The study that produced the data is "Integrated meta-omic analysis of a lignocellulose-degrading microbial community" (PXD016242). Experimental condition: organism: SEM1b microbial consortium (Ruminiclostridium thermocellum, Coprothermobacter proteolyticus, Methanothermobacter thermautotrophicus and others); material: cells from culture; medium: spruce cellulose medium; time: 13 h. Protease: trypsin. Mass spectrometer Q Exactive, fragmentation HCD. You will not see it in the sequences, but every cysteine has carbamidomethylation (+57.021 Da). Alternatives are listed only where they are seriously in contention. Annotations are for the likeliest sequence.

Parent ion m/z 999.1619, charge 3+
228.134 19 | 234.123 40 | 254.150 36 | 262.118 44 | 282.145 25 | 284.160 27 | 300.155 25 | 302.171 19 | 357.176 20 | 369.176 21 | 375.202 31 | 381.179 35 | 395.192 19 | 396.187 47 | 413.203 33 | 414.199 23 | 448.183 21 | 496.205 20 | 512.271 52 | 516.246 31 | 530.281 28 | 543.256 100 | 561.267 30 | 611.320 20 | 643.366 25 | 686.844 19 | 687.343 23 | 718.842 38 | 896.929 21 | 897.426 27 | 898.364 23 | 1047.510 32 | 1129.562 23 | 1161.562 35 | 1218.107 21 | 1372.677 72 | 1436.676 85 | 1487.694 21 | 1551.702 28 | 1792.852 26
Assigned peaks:
m/z 381.179: y3 +SM(ox)K
m/z 496.205: y4 +D
m/z 898.364: y7 +ECI
m/z 1436.676: y12
m/z 718.842: y12++
m/z 1551.702: y13 +D
m/z 1792.852: y15 +LQ
m/z 896.929: y15++
m/z 1047.510: y18++ +TTV
m/z 1161.562: y20++ +DI
m/z 1218.107: y21++ +I
m/z 300.155: b3 +EGI
m/z 414.199: b4 +N
m/z 561.267: b5 +F
m/z 1372.677: y12-CH4SO
m/z 686.844: y12-CH4SO++
m/z 1129.562: y20-CH4SO++
m/z 282.145: b3-H2O
m/z 396.187: b4-H2O
m/z 543.256: b5-H2O
m/z 228.134: internal IN
m/z 234.123: internal NF-CO
m/z 262.118: internal NF
m/z 284.160: internal TTV-H2O
m/z 302.171: internal TTV
m/z 357.176: internal LQD
m/z 375.202: internal INF
m/z 687.343: y12-CH4SO++ iso1
m/z 897.426: y15++ iso1
Call: EGINFIDITTVLQDPEALKECIDSM(ox)K (prob. 90%)
Modified residues: oxidation on M25 | Share of listed intensity explained: 76% | Bonds covered: 11 of 25 | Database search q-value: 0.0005 | Protein match: Adenine phosphoribosyltransferase (apt, A3DF48) | Residues: 16-41 | Organism: Acetivibrio thermocellus | Stretches of unproven order: E1-I3, D7-I8, T9-V11, L12-Q13, P15-K19, E20-I22, S24-K26